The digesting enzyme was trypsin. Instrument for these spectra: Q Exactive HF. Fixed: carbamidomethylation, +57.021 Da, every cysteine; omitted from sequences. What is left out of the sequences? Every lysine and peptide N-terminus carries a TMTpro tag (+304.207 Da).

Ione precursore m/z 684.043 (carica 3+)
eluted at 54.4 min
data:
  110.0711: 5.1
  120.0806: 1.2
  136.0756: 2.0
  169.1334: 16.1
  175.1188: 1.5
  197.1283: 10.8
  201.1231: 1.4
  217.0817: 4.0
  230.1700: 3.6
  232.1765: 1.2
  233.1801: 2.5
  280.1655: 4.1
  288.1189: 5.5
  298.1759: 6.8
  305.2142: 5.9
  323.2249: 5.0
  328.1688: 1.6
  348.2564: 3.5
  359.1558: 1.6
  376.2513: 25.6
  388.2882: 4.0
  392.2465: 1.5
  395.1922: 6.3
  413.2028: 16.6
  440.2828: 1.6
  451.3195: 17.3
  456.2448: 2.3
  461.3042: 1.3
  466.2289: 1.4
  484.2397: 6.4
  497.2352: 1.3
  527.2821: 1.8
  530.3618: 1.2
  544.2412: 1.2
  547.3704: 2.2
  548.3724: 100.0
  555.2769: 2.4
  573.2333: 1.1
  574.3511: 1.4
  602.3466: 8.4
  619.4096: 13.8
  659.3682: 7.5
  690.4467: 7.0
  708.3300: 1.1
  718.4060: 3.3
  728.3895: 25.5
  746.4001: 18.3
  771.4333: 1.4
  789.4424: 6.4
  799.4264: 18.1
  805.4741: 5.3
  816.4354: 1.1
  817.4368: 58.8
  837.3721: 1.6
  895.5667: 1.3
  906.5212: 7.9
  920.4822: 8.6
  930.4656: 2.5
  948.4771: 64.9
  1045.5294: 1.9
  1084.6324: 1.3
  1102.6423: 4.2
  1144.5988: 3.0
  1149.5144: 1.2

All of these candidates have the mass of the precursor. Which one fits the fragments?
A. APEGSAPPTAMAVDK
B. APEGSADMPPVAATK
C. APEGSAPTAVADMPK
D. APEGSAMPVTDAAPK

Best fit: D
b and y ions with a match: 6 for A, 6 for B, 7 for C and 15 for D.

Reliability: 99%
Peak annotations: 169.1334 PV-CO internal, 197.1283 PV internal, 201.1231 VT internal, 217.0817 TD internal, 280.1655 PVT-H2O internal, 288.1189 TDA internal, 298.1759 PVT internal, 305.2142 cleaved tag, 328.1688 MPV internal, 348.2564 a1, 359.1558 TDAA internal, 376.2513 b1, 413.2028 PVTD internal, 451.3195 y1, 484.2397 PVTDA internal, 530.3618 y2-H2O, 548.3724 y2, 555.2769 PVTDAA internal, 573.2333 PEGSAM internal, 574.3511 a3, 602.3466 b3, 619.4096 y3, 659.3682 b4, 690.4467 y4, 718.4060 a5, 728.3895 b5-H2O, 746.4001 b5, 789.4424 a6, 799.4264 b6-H2O, 805.4741 y5, 817.4368 b6, 906.5212 y6, 920.4822 a7, 930.4656 b7-H2O, 948.4771 b7, 1045.5294 b8, 1084.6324 y8-H2O, 1102.6423 y8, 1144.5988 b9